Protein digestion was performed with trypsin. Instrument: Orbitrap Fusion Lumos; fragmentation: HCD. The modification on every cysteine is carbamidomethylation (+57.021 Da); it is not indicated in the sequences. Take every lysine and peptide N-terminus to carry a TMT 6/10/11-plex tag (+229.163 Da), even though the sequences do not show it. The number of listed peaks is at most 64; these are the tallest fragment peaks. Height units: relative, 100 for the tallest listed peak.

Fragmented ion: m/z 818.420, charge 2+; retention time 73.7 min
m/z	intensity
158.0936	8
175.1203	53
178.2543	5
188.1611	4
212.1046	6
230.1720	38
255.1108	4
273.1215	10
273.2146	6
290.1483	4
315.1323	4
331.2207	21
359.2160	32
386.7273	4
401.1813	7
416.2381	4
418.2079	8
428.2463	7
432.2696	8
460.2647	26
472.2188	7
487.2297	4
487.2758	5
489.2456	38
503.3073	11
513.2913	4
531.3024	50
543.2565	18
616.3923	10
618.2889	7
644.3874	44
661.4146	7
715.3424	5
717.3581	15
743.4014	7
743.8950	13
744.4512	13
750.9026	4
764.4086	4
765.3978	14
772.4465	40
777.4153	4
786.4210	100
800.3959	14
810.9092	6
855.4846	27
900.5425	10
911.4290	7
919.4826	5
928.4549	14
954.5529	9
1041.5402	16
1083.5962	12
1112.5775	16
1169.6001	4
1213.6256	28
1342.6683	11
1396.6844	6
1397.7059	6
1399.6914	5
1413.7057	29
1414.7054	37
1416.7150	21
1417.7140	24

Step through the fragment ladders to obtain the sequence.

Precursor m/z 818.420, charge 2+, neutral mass 1634.825 Da.

For the y series, read from the C-terminus and start from water plus a proton (19.018):
y1 175.1203: +156.1025 = R
y2 290.1483: +115.0280 = D
y? 418.2079: +128.0596 = a mass that would fit Q, or A + G
y? 489.2456: +71.0377 = A
y? 618.2889: +129.0433 = E
y? 717.3581: +99.0692 = V
Delta mass, final y ion to intact peptide (MH+): 918.47 = a stretch of undetermined residues

b ladder, read from the N-terminal end, beginning with a proton (1.007):
b1 359.2160: +358.2087 = E with the terminal +229.16
b2 460.2647: +101.0487 = T
b3 531.3024: +71.0377 = A
b4 644.3874: +113.0850 = L/I
b5 772.4465: +128.0591 = Q
b6 919.4826: +147.0361 = M(+15.99)

What the steps support is ETALQM(+15.99)VEA[gap 128.0596]DR; they leave the rest open. Each L may be isoleucine.

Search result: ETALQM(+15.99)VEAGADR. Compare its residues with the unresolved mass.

128.0596: GA, 128.059 by calculation
Its calculated mass is 1634.814 Da, and the precursor gives 1634.825.

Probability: 99%
Assignments:
175.1203  y1 +R
290.1483  y2 +D
418.2079  y4 +GA
489.2456  y5 +A
618.2889  y6 +E
717.3581  y7 +V
359.2160  b1 +E
460.2647  b2 +T
531.3024  b3 +A
644.3874  b4 +L
772.4465  b5 +Q
919.4826  b6 +M(+15.99)
158.0936  y1-NH3
273.1215  y2-NH3
401.1813  y4-NH3
472.2188  y5-NH3
800.3959  y8-CH4SO
928.4549  y9-CH4SO
1041.5402  y10-CH4SO
1112.5775  y11-CH4SO
1213.6256  y12-CH4SO
513.2913  b3-H2O
855.4846  b6-CH4SO
954.5529  b7-CH4SO
1083.5962  b8-CH4SO
331.2207  a1
432.2696  a2
503.3073  a3
616.3923  a4
744.4512  a5
786.4210  precursor-CH4SO++
315.1323  int. AGAD
230.1720  tag ion